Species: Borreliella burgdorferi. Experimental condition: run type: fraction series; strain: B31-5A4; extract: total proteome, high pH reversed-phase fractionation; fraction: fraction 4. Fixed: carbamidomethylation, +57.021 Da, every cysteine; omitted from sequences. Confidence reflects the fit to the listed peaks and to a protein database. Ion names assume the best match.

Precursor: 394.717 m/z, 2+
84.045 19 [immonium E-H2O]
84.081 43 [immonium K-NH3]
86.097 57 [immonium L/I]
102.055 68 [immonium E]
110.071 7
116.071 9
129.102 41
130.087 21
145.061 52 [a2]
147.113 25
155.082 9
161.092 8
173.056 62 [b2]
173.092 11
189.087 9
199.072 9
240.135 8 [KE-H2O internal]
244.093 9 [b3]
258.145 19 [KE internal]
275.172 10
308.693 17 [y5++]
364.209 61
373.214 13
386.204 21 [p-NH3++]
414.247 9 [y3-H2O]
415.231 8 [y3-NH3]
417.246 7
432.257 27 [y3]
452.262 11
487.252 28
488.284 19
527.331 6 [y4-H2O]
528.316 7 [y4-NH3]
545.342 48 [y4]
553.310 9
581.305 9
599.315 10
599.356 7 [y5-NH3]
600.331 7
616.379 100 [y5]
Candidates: {"GN[Deamidated]AIKER": 0.98}
Modifications: deamidation on N2; Elemental formula: C32H57N11O12; Calculated mass: 787.4188 Da; Bond coverage: 3 of 6; Neutral mass: 787.419 Da; Residues the ladder does not order: G1-N2, K5-R7